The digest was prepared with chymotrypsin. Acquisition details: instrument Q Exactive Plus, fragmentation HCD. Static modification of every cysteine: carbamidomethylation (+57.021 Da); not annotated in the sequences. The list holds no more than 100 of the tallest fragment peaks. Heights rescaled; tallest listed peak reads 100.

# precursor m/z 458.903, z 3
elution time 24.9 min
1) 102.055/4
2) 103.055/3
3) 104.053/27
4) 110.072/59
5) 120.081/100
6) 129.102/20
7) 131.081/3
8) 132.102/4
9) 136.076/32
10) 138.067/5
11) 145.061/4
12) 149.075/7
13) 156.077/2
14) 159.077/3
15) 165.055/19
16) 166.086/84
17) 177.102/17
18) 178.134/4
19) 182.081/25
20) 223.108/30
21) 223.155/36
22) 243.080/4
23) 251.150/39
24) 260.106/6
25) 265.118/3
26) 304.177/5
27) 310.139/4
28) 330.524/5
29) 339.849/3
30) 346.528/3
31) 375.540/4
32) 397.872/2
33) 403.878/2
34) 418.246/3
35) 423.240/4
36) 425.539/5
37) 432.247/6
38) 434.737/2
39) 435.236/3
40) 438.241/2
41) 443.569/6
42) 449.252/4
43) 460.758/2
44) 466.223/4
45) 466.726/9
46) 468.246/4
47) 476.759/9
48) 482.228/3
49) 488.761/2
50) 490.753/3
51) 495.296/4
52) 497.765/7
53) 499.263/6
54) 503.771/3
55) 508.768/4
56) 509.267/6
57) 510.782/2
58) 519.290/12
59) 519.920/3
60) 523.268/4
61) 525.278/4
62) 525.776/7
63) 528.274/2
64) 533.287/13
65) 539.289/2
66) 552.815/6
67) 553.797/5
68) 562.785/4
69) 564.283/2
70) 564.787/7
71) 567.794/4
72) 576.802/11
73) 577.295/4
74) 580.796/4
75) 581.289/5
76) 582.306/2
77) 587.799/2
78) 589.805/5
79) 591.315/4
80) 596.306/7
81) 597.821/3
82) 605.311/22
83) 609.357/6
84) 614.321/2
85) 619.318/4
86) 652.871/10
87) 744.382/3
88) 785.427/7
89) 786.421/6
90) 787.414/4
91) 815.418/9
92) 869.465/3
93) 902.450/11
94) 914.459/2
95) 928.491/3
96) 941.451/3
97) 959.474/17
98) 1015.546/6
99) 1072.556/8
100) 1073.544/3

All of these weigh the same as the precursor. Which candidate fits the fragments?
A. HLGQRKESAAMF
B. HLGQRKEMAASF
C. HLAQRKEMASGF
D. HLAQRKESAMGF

C (HLAQRKEMASGF). Match counts for b and y ions: 5 for A, 6 for B, 11 for C and 8 for D.

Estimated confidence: very strong
Fragment ions: 166.086 y1+ | 223.108 y2+ | 310.139 y3+ | 562.785 y10++ | 619.318 y11++ | 251.150 b2+ | 432.247 b7++ | 497.765 b8++ | 533.287 b9++ | 576.802 b10++ | 605.311 b11++ | 304.177 b3-H2O+ | 423.240 b7-H2O++ | 488.761 b8-H2O++ | 567.794 b10-H2O++ | 596.306 b11-H2O++ | 223.155 a2+ | 131.081 AS-CO internal | 145.061 SG internal | 159.077 AS internal | 102.055 immonium E | 104.053 immonium M | 110.072 immonium H | 120.081 immonium F